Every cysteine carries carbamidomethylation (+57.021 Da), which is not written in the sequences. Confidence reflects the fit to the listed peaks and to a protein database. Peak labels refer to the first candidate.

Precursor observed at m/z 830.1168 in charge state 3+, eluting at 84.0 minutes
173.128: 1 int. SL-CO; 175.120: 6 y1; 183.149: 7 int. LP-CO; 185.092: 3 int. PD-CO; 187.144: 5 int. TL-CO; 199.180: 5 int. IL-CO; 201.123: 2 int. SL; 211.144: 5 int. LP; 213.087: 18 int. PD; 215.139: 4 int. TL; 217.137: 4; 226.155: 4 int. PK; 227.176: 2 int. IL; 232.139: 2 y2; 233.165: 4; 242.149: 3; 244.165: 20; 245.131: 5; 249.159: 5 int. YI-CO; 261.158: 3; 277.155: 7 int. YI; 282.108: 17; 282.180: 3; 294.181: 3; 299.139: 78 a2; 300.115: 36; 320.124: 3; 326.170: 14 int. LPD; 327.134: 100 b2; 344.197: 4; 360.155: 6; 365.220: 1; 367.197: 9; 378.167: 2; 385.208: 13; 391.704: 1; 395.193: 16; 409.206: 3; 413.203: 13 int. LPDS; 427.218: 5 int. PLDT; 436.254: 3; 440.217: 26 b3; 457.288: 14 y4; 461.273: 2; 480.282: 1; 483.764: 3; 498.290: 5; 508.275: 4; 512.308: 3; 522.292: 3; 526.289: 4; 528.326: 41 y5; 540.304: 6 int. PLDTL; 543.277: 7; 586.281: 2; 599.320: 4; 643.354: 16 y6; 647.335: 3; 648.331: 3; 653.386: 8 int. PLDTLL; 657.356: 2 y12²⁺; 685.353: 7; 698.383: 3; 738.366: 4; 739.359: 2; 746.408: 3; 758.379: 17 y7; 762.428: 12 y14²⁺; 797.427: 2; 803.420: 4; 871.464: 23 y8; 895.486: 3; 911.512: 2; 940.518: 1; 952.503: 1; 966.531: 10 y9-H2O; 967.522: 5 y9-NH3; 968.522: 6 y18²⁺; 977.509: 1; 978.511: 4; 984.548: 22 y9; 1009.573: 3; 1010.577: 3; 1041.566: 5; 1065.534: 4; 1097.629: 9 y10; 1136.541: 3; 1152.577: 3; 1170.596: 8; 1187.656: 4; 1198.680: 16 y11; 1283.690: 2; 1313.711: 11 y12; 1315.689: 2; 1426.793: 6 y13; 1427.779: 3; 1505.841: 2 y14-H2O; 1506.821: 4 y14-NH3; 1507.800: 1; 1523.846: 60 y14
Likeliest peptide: YYILPDSLPLDTLLIDDAPKGR (99%)
Chemical formula: C115H182N26O35 | Calculated monoisotopic mass: 2487.3261 Da | Precursor error: +1.0 ppm | Share of listed intensity explained: 68% | Bonds covered: 16 of 21 | From protein: Small nuclear ribonucleoprotein Sm D1 (DPMN_171208, A0A9D4DXN8) | Residues: 67-88 | Organism: Dreissena polymorpha | Measured neutral mass: 2487.329 Da
Apparently also in the isolation window: ETFIETELVYAFAK (2+), giving y3 365.220, b3 378.167, y4 436.254, y5 599.320, y6 698.383, y8 940.518, y9 1041.566, y11 1283.690

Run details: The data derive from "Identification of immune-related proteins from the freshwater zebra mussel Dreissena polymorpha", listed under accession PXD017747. The biological material was derived from Dreissena polymorpha. Digestion was done with trypsin. The measurements were made on Q Exactive HF.